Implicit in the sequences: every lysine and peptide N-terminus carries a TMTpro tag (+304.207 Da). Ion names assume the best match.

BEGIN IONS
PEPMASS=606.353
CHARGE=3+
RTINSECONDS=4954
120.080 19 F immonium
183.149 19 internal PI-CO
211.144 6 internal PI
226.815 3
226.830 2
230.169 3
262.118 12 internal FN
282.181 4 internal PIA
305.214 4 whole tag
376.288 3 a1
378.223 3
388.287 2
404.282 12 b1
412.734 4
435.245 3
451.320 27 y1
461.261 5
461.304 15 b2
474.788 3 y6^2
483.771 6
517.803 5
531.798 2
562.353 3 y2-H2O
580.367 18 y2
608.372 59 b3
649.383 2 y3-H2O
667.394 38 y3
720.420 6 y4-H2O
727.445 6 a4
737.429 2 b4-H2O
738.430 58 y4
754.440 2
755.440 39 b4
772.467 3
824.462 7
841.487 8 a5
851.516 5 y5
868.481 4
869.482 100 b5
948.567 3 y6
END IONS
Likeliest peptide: VGFFNPIASEK (prob. 99%)
Mods: only the fixed ones
Theoretical neutral mass: 1816.0380 Da
Share of listed intensity explained: 89%
Backbone bonds with an ion: 10 of 10
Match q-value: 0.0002
Measured neutral mass: 1816.037 Da

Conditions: Protease for the digest: trypsin. The instrument in this experiment was Orbitrap Fusion Lumos.